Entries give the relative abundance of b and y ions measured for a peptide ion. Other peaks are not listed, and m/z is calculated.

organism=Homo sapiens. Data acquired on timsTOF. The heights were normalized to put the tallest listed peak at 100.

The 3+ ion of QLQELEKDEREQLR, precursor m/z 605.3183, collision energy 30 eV
370.208 [32] = b3
415.728 [75] = y6^2+
473.241 [34] = y7^2+
537.289 [32] = y8^2+
601.810 [100] = y9^2+
658.352 [52] = y10^2+
722.873 [64] = y11^2+
786.902 [48] = y12^2+
820.418 [18] = b13^2+
830.448 [15] = y6
843.444 [10] = y13^2+
1269.643 [17] = b10

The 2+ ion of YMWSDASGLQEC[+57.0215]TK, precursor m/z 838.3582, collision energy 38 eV
295.111 [100] = b2
408.191 [77] = y3
481.190 [31] = b3
537.234 [34] = y4
568.222 [45] = b4
665.292 [53] = y5
683.249 [51] = b5
835.398 [55] = y7
841.319 [52] = b7
898.340 [48] = b8
922.430 [45] = y8
993.467 [56] = y9
1011.424 [26] = b9
1108.494 [78] = y10
1195.526 [40] = y11
1268.525 [50] = b11
1381.605 [26] = y12

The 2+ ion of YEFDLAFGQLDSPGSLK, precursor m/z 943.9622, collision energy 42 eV
260.197 [44] = y2
293.113 [34] = b2
347.229 [36] = y3
404.250 [25] = y4
440.182 [19] = b3
501.303 [27] = y5
555.209 [53] = b4
588.335 [100] = y6
668.293 [72] = b5
703.362 [27] = y7
739.330 [44] = b6
816.446 [31] = y8
886.398 [50] = b7
943.420 [54] = b8
944.505 [16] = y9
1001.526 [24] = y10
1071.478 [16] = b9
1148.595 [19] = y11
1184.562 [14] = b10
1219.632 [10] = y12
1299.589 [16] = b11
1332.716 [23] = y13
1386.621 [18] = b12
1483.674 [11] = b13
1540.695 [9] = b14

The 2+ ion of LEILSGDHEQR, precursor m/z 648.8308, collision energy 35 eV
243.134 [12] = b2
303.178 [13] = y2
356.218 [17] = b3
432.220 [10] = y3
556.334 [12] = b5
569.279 [10] = y4
684.306 [10] = y5
741.327 [12] = y6
828.359 [100] = y7
941.444 [83] = y8
994.484 [19] = b9
1054.528 [11] = y9
1183.570 [23] = y10

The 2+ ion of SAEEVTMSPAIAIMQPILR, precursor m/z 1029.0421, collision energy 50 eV
288.119 [100] = b3
417.162 [59] = b4
498.340 [55] = y4
516.230 [69] = b5
617.278 [42] = b6
626.398 [62] = y5
748.318 [95] = b7
757.439 [63] = y6
835.350 [27] = b8
870.523 [41] = y7
941.560 [57] = y8
1003.440 [53] = b10
1054.644 [59] = y9
1116.524 [30] = b11
1187.561 [51] = b12
1222.734 [41] = y11
1309.766 [60] = y12
1431.686 [28] = b14
1440.807 [30] = y13
1541.854 [63] = y14

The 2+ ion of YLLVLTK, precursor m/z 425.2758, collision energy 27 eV
248.160 [34] = y2
277.155 [45] = b2
361.245 [29] = y3
390.239 [32] = b3
460.313 [59] = y4
489.307 [27] = b4
573.397 [98] = y5
686.481 [100] = y6

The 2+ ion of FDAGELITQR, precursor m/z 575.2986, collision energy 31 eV
263.103 [27] = b2
303.178 [4] = y2
334.140 [15] = b3
391.161 [6] = b4
404.225 [61] = y3
517.309 [67] = y4
520.204 [12] = b5
630.393 [100] = y5
633.288 [5] = b6
746.372 [8] = b7
759.436 [30] = y6
816.457 [44] = y7
847.420 [7] = b8
887.495 [75] = y8
1002.521 [38] = y9